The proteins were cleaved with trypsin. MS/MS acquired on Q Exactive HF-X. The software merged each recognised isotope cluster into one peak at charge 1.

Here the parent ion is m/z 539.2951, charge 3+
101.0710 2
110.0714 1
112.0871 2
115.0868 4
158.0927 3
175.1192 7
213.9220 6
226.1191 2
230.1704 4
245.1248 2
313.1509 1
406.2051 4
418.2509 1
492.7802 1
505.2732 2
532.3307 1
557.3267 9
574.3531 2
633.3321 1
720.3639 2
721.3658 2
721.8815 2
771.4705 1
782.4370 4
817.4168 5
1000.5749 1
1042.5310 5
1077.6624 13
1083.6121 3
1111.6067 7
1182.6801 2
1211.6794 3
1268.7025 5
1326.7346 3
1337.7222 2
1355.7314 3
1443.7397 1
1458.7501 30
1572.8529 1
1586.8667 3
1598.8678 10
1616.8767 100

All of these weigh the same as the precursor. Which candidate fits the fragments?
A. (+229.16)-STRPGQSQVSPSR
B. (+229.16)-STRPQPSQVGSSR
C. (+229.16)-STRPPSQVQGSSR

Choose B, (+229.16)-STRPQPSQVGSSR. b and y ions that find a matching peak: 4 for A, 10 for B and 6 for C.

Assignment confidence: 0.99
Assignments: 557.3267 is b(3)-NH3, 175.1192 is y(1), 1111.6067 is b(8), 817.4168 is y(8), 1042.5310 is y(10), 406.2051 is y(4), 230.1704 is tag ion, 782.4370 is b(5)-NH3, 1083.6121 is a(8), 158.0927 is y(1)-NH3, 574.3531 is b(3), 245.1248 is y(2)-NH3, 505.2732 is y(5), 112.0871 is imm(R-NH3), 720.3639 is y(7), 101.0710 is imm(Q), 633.3321 is y(6), 313.1509 is internal QPS, 418.2509 is b(2)